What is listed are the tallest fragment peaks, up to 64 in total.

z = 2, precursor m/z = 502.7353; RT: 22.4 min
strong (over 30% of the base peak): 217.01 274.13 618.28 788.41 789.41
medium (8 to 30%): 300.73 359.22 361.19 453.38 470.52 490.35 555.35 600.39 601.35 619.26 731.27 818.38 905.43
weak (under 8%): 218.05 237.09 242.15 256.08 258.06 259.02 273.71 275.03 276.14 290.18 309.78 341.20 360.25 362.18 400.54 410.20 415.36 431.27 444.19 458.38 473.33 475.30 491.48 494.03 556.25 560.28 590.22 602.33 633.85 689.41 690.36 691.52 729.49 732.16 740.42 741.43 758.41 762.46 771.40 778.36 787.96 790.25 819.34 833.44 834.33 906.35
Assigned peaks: 290.18 [y2 +DR], 361.19 [y3 +A], 490.35 [y4 +E], 618.28 [y5 +Q], 731.27 [y6 +I], 788.41 [y7 +G], 217.01 [b2 +SE], 274.13 [b3 +G], 601.35 [y5-NH3], 300.73 [y5-H2O²⁺], 771.40 [y7-NH3], 256.08 [b3-H2O], 359.22 [a4], 362.18 [y3 M+1], 491.48 [y4 M+1], 602.33 [y5-NH3 M+1], 619.26 [y5 M+1], 732.16 [y6 M+1], 789.41 [y7 M+1]
Potential peptides:
* SEGIQEADR - 99%
PTMs: none
Molecular formula: C39H65N13O18
Error: -1.0 ppm
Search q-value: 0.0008
Measured neutral mass: 1003.456 Da
Termini: one end was not made by the enzyme

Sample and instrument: The sample derives from Arabidopsis thaliana. Sample details: genotype: DCS5 overexpression (YFP tag); treatment: immunoprecipitation bait DCS5 (YFP tag). Proteins were digested with trypsin. Mass spectrometer: Orbitrap Fusion. Fragmentation method: HCD. The fragment scans are low resolution (about ±0.5 m/z).